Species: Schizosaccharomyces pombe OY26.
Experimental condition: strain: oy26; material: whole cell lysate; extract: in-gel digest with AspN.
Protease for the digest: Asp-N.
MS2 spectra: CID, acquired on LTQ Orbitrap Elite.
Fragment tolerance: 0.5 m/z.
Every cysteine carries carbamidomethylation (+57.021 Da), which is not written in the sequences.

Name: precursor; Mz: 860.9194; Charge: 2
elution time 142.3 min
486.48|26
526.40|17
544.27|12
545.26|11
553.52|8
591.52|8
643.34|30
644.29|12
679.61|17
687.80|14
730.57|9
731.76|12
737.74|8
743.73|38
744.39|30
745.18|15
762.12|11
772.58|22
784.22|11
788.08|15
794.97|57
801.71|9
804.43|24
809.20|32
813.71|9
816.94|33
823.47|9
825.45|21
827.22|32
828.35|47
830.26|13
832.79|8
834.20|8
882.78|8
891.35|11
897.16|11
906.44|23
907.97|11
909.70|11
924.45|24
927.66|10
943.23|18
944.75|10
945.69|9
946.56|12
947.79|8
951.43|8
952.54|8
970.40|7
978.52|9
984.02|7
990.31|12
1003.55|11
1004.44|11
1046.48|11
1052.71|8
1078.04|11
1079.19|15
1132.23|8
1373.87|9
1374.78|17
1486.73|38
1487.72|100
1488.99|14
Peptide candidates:
1) (ac)-SVDSLVSCLEQLITD [90%]
Mods: acetylation on the N-terminus; Theoretical neutral mass: 1719.8237 Da; Backbone bonds with an ion: 4 of 14; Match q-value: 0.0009; Species: Schizosaccharomyces pombe; Precursor neutral mass: 1719.824 Da; Order taken from the database: S1-L5, S7-L9, E10-I13, T14-D15
Matched peaks:
486.48|26 (none)
526.40|17 (none)
544.27|12 (b5)
545.26|11 (none)
553.52|8 (none)
591.52|8 (none)
643.34|30 (b6)
644.29|12 (b6 M+1)
679.61|17 (none)
687.80|14 (none)
730.57|9 (none)
731.76|12 (none)
737.74|8 (none)
743.73|38 (none)
744.39|30 (none)
745.18|15 (none)
762.12|11 (none)
772.58|22 (none)
784.22|11 (none)
788.08|15 (none)
794.97|57 (none)
801.71|9 (none)
804.43|24 (none)
809.20|32 (none)
813.71|9 (none)
816.94|33 (none)
823.47|9 (none)
825.45|21 (none)
827.22|32 (none)
828.35|47 (none)
830.26|13 (none)
832.79|8 (none)
834.20|8 (none)
882.78|8 (none)
891.35|11 (none)
897.16|11 (none)
906.44|23 (none)
907.97|11 (none)
909.70|11 (none)
924.45|24 (none)
927.66|10 (none)
943.23|18 (none)
944.75|10 (none)
945.69|9 (none)
946.56|12 (none)
947.79|8 (none)
951.43|8 (none)
952.54|8 (none)
970.40|7 (none)
978.52|9 (none)
984.02|7 (none)
990.31|12 (none)
1003.55|11 (b9)
1004.44|11 (none)
1046.48|11 (none)
1052.71|8 (none)
1078.04|11 (none)
1079.19|15 (none)
1132.23|8 (none)
1373.87|9 (none)
1374.78|17 (none)
1486.73|38 (b13)
1487.72|100 (none)
1488.99|14 (none)